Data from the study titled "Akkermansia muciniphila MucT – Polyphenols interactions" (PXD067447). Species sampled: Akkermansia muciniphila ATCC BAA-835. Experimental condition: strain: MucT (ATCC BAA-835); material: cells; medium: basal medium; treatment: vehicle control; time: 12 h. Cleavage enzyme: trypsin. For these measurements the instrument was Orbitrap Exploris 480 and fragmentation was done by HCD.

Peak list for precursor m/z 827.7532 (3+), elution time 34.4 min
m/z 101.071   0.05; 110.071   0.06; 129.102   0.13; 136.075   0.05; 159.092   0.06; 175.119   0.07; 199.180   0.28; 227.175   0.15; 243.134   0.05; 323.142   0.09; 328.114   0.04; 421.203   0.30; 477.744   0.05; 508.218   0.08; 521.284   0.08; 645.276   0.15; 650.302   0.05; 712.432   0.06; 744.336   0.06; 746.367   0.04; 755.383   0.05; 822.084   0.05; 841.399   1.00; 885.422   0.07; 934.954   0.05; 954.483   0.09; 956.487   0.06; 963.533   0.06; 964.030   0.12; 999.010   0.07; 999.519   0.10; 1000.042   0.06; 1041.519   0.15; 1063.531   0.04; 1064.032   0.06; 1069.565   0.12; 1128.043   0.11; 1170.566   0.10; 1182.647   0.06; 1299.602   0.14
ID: LIEEKVNGWIEESLPVHCTER - almost certain, 99%
Formula: C109H173N29O35S | Theoretical neutral mass: 2480.2370 Da | Intensity explained: 85% | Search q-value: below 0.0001 | Taxon: Akkermansia muciniphila | Stretches of unproven order: N7-W9, C18-E20
Peak annotations:
imm. H: 110.071
imm. W: 159.092
y(1): 175.119
a(2): 199.180
b(2): 227.175
int. IE: 243.134
y(5)++: 323.142
y(7)++: 421.203
y(8)++: 477.744
y(4): 508.218
y(5): 645.276
y(11)++: 650.302
b(6): 712.432
y(6): 744.336
b(13)-H2O++: 755.383
parent-NH3+++: 822.084
y(7): 841.399
y(15)++: 885.422
y(16)++: 934.954
y(8): 954.483
y(17)++: 999.010
y(17)++ M+1: 999.519
y(9): 1041.519
y(18)++: 1063.531
y(18)++ M+1: 1064.032
b(9): 1069.565
y(19)++: 1128.043
y(10): 1170.566
b(10): 1182.647
y(11): 1299.602